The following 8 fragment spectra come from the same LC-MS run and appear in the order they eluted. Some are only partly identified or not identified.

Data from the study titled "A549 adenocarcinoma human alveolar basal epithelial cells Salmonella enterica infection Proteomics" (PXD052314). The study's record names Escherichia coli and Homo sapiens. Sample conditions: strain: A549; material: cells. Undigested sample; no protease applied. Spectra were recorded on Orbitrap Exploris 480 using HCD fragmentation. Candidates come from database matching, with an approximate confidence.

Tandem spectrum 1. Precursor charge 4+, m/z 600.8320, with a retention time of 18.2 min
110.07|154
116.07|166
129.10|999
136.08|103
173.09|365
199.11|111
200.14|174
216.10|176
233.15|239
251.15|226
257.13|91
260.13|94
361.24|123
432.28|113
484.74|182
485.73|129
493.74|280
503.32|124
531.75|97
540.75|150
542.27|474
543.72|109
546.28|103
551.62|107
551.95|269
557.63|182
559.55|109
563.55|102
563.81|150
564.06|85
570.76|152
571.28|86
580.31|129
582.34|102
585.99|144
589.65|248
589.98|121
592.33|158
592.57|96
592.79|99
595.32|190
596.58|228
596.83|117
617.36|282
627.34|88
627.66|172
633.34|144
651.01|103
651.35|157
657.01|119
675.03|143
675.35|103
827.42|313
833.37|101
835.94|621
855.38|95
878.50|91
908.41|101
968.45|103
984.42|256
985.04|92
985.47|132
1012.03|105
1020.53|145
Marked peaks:
mz,ion
233.15,y2+ +TI
361.24,y3+ +K
432.28,y4+ +A
503.32,y5+ +A
617.36,y6+ +N
835.94,b15++
557.63,b15+++
595.32,b16+++ +I
633.34,b17+++ +N
657.01,b18+++ +A
1020.53,b19++ +A
827.42,b15-NH3++
1012.03,b19-NH3++
596.58,precursor-NH3++++
257.13,internal-NAA
596.83,precursor-NH3++++ isotope
Candidate sequences: {"QNTKRESGRKVQSGNINAAKTI": 0.90}
Calculated monoisotopic mass: 2399.2993 Da | Backbone bonds with an ion: 6 of 21 | Protein's organism: Homo sapiens

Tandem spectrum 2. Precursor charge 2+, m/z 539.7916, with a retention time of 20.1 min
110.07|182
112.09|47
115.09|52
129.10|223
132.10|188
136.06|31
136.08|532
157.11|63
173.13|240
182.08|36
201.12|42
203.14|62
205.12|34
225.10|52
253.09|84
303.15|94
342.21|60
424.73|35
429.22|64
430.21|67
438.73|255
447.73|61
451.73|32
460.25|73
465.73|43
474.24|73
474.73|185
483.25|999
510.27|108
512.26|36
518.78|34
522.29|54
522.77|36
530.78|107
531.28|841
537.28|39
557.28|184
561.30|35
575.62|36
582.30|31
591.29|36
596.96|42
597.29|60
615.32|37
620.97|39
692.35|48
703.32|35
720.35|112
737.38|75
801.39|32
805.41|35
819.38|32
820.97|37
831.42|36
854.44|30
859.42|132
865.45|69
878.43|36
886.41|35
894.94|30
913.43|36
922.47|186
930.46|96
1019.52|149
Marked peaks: no ion series assigned
Candidate sequences: no confident match

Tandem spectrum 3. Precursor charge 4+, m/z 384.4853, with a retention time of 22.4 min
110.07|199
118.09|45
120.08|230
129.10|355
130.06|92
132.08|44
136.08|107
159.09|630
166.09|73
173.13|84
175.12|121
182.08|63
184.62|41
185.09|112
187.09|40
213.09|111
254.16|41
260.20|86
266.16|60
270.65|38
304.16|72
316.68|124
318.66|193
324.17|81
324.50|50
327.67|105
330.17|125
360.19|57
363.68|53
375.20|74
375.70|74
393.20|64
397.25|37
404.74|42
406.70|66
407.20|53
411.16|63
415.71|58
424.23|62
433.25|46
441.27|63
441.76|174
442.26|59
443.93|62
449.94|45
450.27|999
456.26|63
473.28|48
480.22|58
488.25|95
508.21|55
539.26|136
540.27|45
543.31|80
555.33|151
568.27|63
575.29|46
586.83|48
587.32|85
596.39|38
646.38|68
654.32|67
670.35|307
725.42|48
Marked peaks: no ion series assigned
Candidate sequences: not identified

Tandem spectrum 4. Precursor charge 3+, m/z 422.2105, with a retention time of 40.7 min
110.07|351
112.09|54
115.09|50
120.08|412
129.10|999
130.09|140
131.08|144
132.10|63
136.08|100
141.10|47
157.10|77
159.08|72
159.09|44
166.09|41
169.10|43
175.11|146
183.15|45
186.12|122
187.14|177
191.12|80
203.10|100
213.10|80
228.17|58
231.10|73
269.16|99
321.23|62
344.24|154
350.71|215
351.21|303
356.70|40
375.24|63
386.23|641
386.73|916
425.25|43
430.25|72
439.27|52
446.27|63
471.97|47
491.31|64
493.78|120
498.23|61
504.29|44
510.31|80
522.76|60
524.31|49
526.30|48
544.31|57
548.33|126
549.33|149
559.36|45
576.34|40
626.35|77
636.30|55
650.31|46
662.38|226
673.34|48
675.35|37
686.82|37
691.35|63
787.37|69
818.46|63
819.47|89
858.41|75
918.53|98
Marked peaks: no ion series assigned
Candidate sequences: none found

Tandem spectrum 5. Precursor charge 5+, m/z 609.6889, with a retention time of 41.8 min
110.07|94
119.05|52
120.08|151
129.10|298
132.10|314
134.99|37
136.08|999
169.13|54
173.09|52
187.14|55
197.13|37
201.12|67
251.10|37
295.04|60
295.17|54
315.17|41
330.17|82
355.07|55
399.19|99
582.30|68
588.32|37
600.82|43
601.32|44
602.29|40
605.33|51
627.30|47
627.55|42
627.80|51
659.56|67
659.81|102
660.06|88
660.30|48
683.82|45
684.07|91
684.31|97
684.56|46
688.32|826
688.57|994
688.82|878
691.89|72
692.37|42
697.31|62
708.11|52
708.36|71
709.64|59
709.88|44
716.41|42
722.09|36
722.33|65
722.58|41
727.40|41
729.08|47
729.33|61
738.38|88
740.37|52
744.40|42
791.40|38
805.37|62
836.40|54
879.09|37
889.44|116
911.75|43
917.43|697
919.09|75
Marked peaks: no ion series assigned
Candidate sequences: no reliable match

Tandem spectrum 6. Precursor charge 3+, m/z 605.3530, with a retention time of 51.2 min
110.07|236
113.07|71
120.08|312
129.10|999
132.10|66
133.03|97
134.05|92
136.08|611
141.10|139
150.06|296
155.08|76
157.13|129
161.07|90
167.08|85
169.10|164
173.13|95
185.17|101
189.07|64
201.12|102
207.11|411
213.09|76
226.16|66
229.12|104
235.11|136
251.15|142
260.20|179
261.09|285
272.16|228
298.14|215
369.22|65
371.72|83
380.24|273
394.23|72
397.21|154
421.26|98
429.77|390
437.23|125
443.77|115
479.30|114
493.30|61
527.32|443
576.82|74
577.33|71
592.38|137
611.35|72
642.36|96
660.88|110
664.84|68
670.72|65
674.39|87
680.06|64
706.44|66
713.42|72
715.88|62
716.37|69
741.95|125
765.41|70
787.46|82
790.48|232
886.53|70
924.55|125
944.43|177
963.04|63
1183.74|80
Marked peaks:
mz,ion
132.10,y1+ +L
260.20,y2+ +K
1183.74,y11+
592.38,y11++
741.95,y14++ +AEV
790.48,y15++ +P
527.32,y15+++
235.11,b2+ +YA
207.11,a2+
298.14,internal-PAE
397.21,internal-PAEV
136.08,Imm-Y
Candidate sequences: {"YAPAEVPKSKALEAVKL": 0.90}
Calculated monoisotopic mass: 1813.0349 Da | Backbone bonds with an ion: 5 of 16 | Protein's organism: Homo sapiens

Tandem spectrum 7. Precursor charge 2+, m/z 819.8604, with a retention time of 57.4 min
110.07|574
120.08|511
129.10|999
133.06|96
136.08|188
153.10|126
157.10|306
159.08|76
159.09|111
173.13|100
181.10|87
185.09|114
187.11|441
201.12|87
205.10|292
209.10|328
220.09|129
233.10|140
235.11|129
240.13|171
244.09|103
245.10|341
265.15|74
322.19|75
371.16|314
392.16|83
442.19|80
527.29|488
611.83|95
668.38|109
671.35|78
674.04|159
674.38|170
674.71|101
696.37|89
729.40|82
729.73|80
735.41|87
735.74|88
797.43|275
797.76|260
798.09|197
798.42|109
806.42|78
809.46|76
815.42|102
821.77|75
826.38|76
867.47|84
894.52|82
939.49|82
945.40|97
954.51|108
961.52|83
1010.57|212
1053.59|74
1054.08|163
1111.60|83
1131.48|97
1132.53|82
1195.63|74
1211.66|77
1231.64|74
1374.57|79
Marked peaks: no ion series assigned
Candidate sequences: unidentified

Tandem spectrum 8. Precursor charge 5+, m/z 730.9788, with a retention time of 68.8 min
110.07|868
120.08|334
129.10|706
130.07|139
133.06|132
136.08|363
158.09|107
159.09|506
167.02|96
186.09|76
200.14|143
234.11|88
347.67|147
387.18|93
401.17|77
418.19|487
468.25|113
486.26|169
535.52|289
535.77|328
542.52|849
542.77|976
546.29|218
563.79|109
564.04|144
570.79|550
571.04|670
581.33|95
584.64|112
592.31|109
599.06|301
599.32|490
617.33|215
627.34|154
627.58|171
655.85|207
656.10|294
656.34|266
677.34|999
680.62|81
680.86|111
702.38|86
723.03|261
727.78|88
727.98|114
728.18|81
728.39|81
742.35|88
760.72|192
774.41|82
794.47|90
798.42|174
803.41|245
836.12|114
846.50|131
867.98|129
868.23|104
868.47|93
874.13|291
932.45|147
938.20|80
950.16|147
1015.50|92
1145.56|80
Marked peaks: no ion series assigned
Candidate sequences: no reliable match